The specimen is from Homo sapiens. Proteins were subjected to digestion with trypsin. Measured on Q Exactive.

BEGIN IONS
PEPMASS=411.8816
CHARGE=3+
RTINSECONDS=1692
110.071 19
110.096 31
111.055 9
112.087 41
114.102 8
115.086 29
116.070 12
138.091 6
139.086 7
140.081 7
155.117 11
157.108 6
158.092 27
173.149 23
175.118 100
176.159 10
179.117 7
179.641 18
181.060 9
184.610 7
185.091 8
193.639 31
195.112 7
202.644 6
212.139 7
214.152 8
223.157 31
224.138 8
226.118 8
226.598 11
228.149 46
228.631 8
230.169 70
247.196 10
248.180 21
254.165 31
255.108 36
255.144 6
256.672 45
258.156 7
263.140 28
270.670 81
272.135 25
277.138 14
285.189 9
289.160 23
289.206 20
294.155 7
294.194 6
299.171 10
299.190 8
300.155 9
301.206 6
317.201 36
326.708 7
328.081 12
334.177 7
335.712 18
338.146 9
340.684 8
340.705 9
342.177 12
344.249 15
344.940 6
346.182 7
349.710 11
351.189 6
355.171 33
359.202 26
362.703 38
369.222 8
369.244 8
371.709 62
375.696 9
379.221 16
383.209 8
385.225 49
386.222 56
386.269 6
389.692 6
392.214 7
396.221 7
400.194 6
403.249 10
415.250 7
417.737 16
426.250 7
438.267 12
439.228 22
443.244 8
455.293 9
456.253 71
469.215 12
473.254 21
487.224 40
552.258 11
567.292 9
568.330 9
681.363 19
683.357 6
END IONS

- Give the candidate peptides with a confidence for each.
  (+229.16)-RS(+79.97)PQPPSR (confidence 0.95)

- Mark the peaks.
  - y1, 175.118
- y3, 359.202
- y4, 456.253
- y4 2+, 228.631
- y6, 681.363
- b1, 386.269
- b1 2+, 193.639
- b2 2+, 277.138
- b4 2+, 389.692
- y1-H2O, 157.108
- y1-NH3, 158.092
- y3-NH3, 342.177
- y4-NH3, 439.228
- y7-H3PO4 2+, 375.696
- b2-H3PO4, 455.293
- b2-H3PO4 2+, 228.149
- b4-H3PO4 2+, 340.705
- precursor-H3PO4 3+, 379.221
- imm(R-NH3), 112.087
- tag ion, 230.169

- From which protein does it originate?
  Zinc finger CCCH domain-containing protein 18 (ZC3H18, Q86VM9), residues 486 to 493.

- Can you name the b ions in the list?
  b1, b2 and b4.

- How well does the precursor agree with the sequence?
  The theoretical m/z is 411.8816, which gives an error of 0.0 ppm.

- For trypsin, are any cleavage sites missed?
  1 in total, after R1.